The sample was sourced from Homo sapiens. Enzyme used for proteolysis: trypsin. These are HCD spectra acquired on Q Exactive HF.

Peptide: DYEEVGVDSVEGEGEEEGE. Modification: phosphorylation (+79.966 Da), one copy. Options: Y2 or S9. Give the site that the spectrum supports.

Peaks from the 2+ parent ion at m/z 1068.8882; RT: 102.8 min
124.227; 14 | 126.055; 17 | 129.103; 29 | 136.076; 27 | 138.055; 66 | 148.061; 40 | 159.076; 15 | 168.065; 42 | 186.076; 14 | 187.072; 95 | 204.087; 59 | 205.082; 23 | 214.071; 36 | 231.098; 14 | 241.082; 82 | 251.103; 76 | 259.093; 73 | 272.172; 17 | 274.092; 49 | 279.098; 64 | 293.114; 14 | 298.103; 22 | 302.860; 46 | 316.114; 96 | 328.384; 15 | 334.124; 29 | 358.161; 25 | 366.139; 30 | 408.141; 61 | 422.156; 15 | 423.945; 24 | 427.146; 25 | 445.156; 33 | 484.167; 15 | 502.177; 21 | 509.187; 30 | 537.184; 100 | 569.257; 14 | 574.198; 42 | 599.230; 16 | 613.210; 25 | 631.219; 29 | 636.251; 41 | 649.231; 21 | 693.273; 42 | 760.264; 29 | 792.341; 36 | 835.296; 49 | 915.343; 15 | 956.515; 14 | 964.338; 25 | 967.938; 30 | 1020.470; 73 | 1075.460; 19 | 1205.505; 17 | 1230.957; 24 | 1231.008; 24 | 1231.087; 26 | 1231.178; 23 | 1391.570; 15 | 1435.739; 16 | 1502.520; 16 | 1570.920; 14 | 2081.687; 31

b2 at 279.098, b3 at 408.141 and b4 at 537.184: consistent with S9, not with Y2. Modified at S9: DYEEVGVDS[Phospho]VEGEGEEEGE.

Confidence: 99%
Peaks accounted for:
| m/z | ion |
|---|---|
| 537.18 | b4 |
| 316.11 | y3-18 |
| 187.07 | y2-18 |
| 241.08 | int(EE-18) |
| 251.10 | a2 |
| 259.09 | int(EE) |
| 279.10 | b2 |
| 408.14 | b3 |
| 835.30 | y8 |
| 574.20 | y5-18 |
| 693.27 | b6 |
| 636.25 | b5 |
| 148.06 | y1 |
| 792.34 | b7 |
| 445.16 | y4-18 |
| 509.19 | a4 |
| 334.12 | y3 |
| 760.26 | y7-18 |
| 631.22 | y6-18 |
| 136.08 | imm Y |
| 358.16 | int(EEV) |
| 964.34 | y9 |
| 205.08 | y2 |
| 649.23 | y6 |
| 1075.46 | b10-98 |
| 422.16 | int(YEE) |
| 231.10 | int(EE-28) |
| 293.11 | int(YE) |